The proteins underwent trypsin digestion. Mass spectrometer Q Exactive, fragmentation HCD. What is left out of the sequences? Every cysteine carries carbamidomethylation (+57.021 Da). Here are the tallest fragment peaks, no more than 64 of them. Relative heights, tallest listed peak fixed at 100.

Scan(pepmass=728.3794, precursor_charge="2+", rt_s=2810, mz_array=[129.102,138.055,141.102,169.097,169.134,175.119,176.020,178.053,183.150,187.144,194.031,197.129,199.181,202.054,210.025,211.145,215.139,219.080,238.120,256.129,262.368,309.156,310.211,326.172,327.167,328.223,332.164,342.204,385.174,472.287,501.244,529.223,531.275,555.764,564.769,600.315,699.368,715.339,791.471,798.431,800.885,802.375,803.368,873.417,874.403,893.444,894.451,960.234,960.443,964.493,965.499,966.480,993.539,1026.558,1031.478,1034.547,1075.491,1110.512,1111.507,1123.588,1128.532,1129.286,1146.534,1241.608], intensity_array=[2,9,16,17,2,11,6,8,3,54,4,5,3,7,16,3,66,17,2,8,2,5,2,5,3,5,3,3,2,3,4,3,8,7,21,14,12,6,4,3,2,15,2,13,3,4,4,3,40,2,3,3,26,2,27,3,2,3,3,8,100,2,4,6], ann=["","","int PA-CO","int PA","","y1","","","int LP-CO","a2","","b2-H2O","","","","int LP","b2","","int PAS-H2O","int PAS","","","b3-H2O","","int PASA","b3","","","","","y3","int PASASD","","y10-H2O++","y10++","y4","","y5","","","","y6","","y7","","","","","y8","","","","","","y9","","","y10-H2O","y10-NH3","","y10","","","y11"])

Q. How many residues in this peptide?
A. It contains 13 residues.

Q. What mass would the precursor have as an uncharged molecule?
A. The m/z less the proton mass (1.00728), all multiplied by 2, is 1454.744 Da.

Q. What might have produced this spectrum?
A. TLLPASASDVYYR
P(correct): 0.99

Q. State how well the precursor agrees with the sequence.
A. Calc. m/z 728.3775, error +2.5 ppm.

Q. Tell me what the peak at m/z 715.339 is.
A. The signal at m/z 715.339 corresponds to y5, namely the last 5 residues (DVYYR), charge 1+.